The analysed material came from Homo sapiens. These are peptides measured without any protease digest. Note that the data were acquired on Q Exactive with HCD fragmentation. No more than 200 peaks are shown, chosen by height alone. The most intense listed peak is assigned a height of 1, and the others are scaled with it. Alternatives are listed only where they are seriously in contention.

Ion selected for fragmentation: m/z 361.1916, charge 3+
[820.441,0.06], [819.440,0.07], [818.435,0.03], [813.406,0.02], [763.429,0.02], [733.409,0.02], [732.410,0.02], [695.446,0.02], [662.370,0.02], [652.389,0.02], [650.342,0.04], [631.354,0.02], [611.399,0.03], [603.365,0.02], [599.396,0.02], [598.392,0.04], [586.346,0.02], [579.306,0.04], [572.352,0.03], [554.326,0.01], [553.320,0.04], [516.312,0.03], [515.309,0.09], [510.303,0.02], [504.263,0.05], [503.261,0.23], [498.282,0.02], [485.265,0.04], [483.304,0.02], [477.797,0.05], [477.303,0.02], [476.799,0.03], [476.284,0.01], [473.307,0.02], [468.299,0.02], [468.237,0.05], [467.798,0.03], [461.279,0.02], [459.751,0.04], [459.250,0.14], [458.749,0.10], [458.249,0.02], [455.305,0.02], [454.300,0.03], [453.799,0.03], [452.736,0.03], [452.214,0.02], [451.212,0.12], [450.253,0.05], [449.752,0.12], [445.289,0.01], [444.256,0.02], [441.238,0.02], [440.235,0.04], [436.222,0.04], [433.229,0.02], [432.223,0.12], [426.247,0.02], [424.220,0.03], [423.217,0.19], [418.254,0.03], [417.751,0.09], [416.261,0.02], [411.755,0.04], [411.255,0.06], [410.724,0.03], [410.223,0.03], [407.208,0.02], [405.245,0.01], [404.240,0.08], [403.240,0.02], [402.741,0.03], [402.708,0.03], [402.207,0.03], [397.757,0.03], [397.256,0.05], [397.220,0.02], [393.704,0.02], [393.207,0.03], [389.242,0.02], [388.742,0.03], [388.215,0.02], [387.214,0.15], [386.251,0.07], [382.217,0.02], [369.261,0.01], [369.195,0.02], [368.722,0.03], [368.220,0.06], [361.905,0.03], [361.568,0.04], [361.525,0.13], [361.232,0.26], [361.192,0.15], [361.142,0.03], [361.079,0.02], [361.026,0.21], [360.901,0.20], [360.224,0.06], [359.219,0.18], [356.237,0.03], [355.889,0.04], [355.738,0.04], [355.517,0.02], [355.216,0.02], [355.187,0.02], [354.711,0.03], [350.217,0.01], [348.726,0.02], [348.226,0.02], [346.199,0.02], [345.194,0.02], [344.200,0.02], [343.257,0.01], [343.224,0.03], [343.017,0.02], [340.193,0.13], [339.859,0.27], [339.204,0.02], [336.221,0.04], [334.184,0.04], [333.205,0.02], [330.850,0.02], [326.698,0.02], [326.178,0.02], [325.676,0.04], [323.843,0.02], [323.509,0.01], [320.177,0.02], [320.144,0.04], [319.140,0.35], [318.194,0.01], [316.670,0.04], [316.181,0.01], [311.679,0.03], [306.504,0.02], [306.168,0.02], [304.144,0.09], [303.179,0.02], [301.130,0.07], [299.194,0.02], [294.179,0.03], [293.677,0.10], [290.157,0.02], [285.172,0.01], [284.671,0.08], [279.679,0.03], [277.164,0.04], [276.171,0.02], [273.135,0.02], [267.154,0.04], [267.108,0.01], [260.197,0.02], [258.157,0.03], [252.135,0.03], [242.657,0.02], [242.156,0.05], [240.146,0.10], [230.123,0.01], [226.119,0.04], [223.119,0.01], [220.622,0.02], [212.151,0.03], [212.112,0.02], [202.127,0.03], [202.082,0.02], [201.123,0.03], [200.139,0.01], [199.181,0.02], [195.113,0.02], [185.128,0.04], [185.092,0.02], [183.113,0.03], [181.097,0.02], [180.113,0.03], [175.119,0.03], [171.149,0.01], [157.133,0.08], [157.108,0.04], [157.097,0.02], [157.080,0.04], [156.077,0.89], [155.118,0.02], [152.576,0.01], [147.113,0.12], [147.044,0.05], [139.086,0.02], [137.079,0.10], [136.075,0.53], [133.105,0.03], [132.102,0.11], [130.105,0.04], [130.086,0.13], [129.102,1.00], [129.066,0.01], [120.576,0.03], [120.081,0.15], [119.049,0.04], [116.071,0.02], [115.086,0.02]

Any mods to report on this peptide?
Yes, the peptide has oxidation on M2.

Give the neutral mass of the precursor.
That works out to 1080.553 Da: (m/z − 1.00728) × 3.

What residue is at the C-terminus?
Histidine, H.

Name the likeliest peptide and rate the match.
RM[Oxidation]FKAIYH
Reliability: near certain, 99%
Other possibilities: n/a

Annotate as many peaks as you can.
120.08 is imm(F), 136.08 is imm(Y), 137.08 is imm(Y) isotope, 152.58 is b2++, 156.08 is y1+, 157.08 is y1+ isotope, 240.15 is b2-CH4SO+, 252.14 is y4++, 290.16 is b4++, 301.13 is y2-H2O+, 304.14 is b2+, 316.18 is y5++, 316.67 is b5-H2O++, 319.14 is y2+, 320.14 is y2+ isotope, 325.68 is b5++, 326.18 is b5++ isotope, 339.86 is prec-CH4SO+++, 340.19 is prec-CH4SO+++ isotope, 355.19 is prec-H2O+++, 355.52 is prec-NH3+++, 361.19 is prec+++, 361.53 is prec+++ isotope, 382.22 is b6++, 387.21 is b3-CH4SO+, 388.22 is b3-CH4SO+ isotope, 423.22 is a3+, 424.22 is a3+ isotope, 432.22 is y3+, 433.23 is y3+ isotope, 451.21 is b3+, 452.21 is b3+ isotope, 476.28 is internal KAIY, 503.26 is y4+, 504.26 is y4+ isotope, 515.31 is b4-CH4SO+, 516.31 is b4-CH4SO+ isotope, 579.31 is b4+, 586.35 is b5-CH4SO+, 631.35 is y5+, 650.34 is b5+, 763.43 is b6+
Apparently also in the isolation window: RVLNKLGGVK/3 at m/z 361.90, with 147.11 is y1+, 360.22 is y4+, 369.26 is b3+, 473.31 is y5+, 483.30 is b4+, 611.40 is b5+